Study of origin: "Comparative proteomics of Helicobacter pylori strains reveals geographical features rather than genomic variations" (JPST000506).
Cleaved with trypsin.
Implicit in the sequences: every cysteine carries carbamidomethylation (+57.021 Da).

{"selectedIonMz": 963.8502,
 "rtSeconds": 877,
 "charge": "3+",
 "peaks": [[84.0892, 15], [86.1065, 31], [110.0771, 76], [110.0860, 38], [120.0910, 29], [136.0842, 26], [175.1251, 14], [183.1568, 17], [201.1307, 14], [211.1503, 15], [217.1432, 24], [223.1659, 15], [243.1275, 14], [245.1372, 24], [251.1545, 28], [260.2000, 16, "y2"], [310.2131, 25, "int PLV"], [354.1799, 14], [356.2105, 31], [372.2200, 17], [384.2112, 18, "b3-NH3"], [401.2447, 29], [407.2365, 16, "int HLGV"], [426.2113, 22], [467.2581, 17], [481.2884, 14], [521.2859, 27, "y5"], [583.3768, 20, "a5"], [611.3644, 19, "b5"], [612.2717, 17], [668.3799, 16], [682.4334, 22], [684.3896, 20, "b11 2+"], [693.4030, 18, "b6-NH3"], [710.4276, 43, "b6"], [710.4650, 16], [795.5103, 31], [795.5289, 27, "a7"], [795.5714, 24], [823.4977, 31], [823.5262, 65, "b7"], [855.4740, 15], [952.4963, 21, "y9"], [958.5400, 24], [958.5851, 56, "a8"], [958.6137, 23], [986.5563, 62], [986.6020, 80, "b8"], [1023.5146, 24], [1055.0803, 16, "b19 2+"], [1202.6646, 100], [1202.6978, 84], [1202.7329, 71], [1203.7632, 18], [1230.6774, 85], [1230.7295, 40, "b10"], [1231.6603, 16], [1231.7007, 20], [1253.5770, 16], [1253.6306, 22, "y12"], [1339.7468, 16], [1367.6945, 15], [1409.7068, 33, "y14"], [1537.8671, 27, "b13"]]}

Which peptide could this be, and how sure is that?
{"MLRPLVIYPFHLGVTEAGNLFSSSIK": "99%"}

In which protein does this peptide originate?
4-hydroxy-3-methylbut-2-en-1-yl diphosphate synthase (flavodoxin) (ispG, O25342, Helicobacter pylori), residues 188 to 213.

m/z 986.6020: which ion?
For m/z 986.6020, the assignment is b8: the first 8 residues (MLRPLVIY), charge 1+.

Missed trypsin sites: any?
Count: 0.

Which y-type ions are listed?
y2, y5, y9, y12 and y14.